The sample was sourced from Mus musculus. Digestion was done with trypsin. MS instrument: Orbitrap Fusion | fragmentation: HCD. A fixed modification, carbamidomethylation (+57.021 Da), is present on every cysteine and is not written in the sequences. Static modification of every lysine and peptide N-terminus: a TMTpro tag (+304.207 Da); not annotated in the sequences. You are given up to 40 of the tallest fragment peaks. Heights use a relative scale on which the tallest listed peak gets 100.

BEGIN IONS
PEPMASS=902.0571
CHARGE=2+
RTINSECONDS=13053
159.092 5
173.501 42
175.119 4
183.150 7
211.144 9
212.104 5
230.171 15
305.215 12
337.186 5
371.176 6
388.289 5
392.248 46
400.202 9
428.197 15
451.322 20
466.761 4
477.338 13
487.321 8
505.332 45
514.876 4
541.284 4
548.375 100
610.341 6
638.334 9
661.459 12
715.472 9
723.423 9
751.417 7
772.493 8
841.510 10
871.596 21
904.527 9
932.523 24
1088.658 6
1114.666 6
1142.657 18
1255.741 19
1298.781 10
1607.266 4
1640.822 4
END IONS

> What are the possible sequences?
SIPLGCPLLPK
Conf.: confident, 99%

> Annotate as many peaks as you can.
183.150 int. IP-CO, 211.144 int. IP, 305.215 intact tag, 371.176 int. CPL, 392.248 b1, 428.197 int. PLGC, 451.322 y1, 477.338 a2, 487.321 b2-H2O, 505.332 b2, 548.375 y2, 638.334 int. PLGCPL, 661.459 y3, 715.472 b4, 772.493 b5, 871.596 y5, 904.527 a6, 932.523 b6, 1088.658 y7, 1114.666 a8, 1142.657 b8, 1255.741 b9, 1298.781 y9

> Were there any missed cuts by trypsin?
Zero missed sites.

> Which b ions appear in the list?
b1, b2, b4, b5, b6, b8 and b9.

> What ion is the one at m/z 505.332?
That's b2 at m/z 505.332, in other words the first 2 residues (SI), charge 1+.

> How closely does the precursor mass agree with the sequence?
Compared with the calculated m/z (902.0565), the error amounts to +0.6 ppm.